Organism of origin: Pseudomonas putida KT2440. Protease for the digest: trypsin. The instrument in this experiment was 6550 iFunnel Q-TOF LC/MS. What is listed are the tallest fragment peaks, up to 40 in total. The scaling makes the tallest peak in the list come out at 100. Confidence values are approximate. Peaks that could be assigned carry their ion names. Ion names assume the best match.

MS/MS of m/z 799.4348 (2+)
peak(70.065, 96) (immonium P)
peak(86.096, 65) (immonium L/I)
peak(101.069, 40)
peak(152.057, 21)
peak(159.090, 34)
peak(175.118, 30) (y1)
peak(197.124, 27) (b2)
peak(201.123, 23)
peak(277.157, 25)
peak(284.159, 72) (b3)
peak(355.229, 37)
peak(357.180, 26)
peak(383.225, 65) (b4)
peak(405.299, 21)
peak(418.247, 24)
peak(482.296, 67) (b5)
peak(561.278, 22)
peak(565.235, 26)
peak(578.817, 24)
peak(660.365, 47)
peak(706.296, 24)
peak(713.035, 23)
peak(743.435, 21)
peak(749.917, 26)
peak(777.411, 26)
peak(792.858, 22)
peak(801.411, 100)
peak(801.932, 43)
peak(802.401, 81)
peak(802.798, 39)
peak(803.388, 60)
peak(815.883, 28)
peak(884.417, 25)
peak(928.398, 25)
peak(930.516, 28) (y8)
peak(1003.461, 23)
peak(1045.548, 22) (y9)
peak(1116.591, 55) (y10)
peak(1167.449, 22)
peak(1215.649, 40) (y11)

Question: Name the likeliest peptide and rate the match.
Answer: VPSVVADSLEAIIER (secure, 99%)